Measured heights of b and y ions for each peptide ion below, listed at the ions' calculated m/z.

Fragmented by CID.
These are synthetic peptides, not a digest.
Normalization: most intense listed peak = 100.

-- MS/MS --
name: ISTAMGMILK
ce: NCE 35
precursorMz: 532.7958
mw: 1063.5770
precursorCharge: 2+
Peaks
    201.123[23] b2
    260.197[10] y2
    302.171[3] b3
    373.208[22] b4
    373.281[22] y3
    382.214[2] y7²⁺
    432.738[35] y8²⁺
    476.254[28] y9²⁺
    504.249[81] b5
    504.321[81] y4
    561.270[61] b6
    561.343[61] y5
    692.311[68] b7
    692.383[68] y6
    763.420[33] y7
    805.395[7] b8
    864.468[100] y8
    918.479[13] b9
    951.500[24] y9

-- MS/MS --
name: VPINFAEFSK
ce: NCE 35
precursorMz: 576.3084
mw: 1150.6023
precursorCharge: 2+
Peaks
    197.128[2] b2
    234.145[2] y2
    291.150[1] y5²⁺
    310.213[1] b3
    364.684[1] y6²⁺
    381.213[11] y3
    421.706[1] y7²⁺
    424.255[1] b4
    478.248[2] y8²⁺
    510.256[3] y4
    526.774[100] y9²⁺
    571.324[1] b5
    581.293[3] y5
    642.361[1] b6
    728.361[8] y6
    771.404[6] b7
    842.404[25] y7
    918.472[1] b8
    955.488[17] y8
    1005.504[1] b9
    1052.541[7] y9

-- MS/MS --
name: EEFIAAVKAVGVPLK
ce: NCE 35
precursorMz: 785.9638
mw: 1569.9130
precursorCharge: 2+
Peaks
    259.092[10] b2
    260.197[4] y2
    342.226[2] y7²⁺
    357.250[100] y3
    406.161[20] b3
    406.274[20] y8²⁺
    456.318[20] y4
    480.263[1] b9²⁺
    491.326[8] y10²⁺
    513.340[32] y5
    519.245[5] b4
    526.845[15] y11²⁺
    558.308[1] b11²⁺
    583.387[17] y12²⁺
    590.282[9] b5
    607.843[1] b12²⁺
    612.408[23] y6
    656.921[56] y13²⁺
    661.319[23] b6
    683.445[59] y7
    712.911[2] b14²⁺
    721.443[12] y14²⁺
    760.388[30] b7
    811.540[73] y8
    888.483[3] b8
    910.608[56] y9
    959.520[16] b9
    981.646[77] y10
    1052.683[100] y11
    1058.588[27] b10
    1115.609[11] b11
    1165.767[17] y12
    1214.678[54] b12
    1311.731[1] b13
    1312.835[5] y13
    1424.815[8] b14
    1441.878[1] y14

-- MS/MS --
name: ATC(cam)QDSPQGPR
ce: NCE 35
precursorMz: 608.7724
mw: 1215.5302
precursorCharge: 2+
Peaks
    173.092[1] b2
    175.119[1] y1
    272.172[7] y2
    329.193[21] y3
    333.123[4] b3
    442.715[1] y8²⁺
    457.252[3] y4
    461.181[9] b4
    522.730[100] y9²⁺
    554.305[48] y5
    573.254[13] y10²⁺
    576.208[29] b5
    641.337[42] y6
    663.240[11] b6
    756.363[45] y7
    760.293[1] b7
    884.422[34] y8
    888.352[10] b8
    945.373[4] b9
    1042.426[1] b10
    1044.453[6] y9
    1145.500[1] y10

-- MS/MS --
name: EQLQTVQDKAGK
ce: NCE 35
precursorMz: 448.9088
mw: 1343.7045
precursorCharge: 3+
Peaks
    138.089[1] y3²⁺
    147.113[1] y1
    202.137[1] y4²⁺
    204.134[1] y2
    258.108[1] b2
    259.650[1] y5²⁺
    275.171[1] y3
    323.680[14] y6²⁺
    371.193[1] b3
    373.214[12] y7²⁺
    403.266[1] y4
    423.738[100] y8²⁺
    487.767[63] y9²⁺
    518.293[1] y5
    535.777[1] b9²⁺
    544.309[51] y10²⁺
    599.807[2] b11²⁺
    600.299[2] b5
    608.338[1] y11²⁺
    646.352[1] y6
    699.367[1] b6
    745.420[1] y7
    846.468[1] y8

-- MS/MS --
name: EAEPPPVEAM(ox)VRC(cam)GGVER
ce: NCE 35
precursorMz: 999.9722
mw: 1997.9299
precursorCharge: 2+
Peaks
    304.162[1] y2
    427.182[1] b4
    460.251[1] y4
    517.273[1] y5
    524.235[1] b5
    540.258[1] y9²⁺
    575.776[3] y10²⁺
    640.298[1] y11²⁺
    677.304[1] y6
    720.356[1] b7
    738.358[3] y13²⁺
    770.350[1] b14²⁺
    786.885[2] y14²⁺
    798.861[1] b15²⁺
    833.405[1] y7
    835.411[100] y15²⁺
    848.395[2] b16²⁺
    849.399[5] b8
    912.916[1] b17²⁺
    920.436[1] b9
    932.473[1] y8
    935.451[32] y17²⁺
    1067.471[1] b10
    1079.508[1] y9
    1150.546[4] y10
    1166.540[1] b11
    1322.641[2] b12
    1475.709[1] y13
    1482.672[1] b13
    1539.693[1] b14
    1572.762[1] y14
    1596.714[1] b15
    1695.783[1] b16
    1824.825[3] b17

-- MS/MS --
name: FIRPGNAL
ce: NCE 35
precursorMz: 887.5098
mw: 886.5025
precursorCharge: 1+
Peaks
    261.160[3] b2
    317.182[1] y3
    374.203[1] y4
    417.261[100] b3
    471.256[100] y5
    514.314[4] b4
    571.335[5] b5
    627.357[16] y6
    685.378[29] b6
    740.441[16] y7
    756.415[47] b7

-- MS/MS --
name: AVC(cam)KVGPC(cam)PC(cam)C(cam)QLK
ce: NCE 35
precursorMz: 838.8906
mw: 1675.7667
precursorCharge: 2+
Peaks
    331.143[16] b3
    356.694[1] b7²⁺
    388.255[8] y3
    459.238[11] b4
    483.204[3] y7²⁺
    485.236[1] b9²⁺
    531.730[1] y8²⁺
    548.286[3] y4
    558.307[36] b5
    560.241[4] y9²⁺
    565.251[1] b10²⁺
    609.775[1] y10²⁺
    615.328[13] b6
    645.267[1] b11²⁺
    673.823[6] y11²⁺
    708.317[5] y5
    709.296[5] b12²⁺
    712.381[4] b7
    753.838[25] y12²⁺
    765.838[5] b13²⁺
    803.372[29] y13²⁺
    805.370[24] y6
    872.412[8] b8
    965.400[4] y7
    969.464[2] b9
    1062.453[31] y8
    1119.474[100] y9
    1129.495[2] b10
    1218.543[38] y10
    1289.526[2] b11
    1346.638[2] y11
    1417.584[1] b12
    1506.668[1] y12
    1530.668[8] b13

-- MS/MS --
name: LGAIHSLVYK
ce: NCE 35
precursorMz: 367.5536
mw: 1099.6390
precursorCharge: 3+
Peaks
    147.113[1] y1
    171.113[8] b2
    242.150[2] b3
    246.650[4] b5²⁺
    261.668[1] y4²⁺
    290.166[1] b6²⁺
    305.184[1] y5²⁺
    310.176[3] y2
    346.708[1] b7²⁺
    373.713[4] y6²⁺
    396.242[1] b8²⁺
    409.245[2] y3
    465.774[25] y8²⁺
    477.774[1] b9²⁺
    492.293[1] b5
    494.285[100] y9²⁺
    522.329[2] y4
    579.325[1] b6
    609.361[5] y5
    692.409[1] b7
    746.420[2] y6
    791.477[1] b8
    859.504[1] y7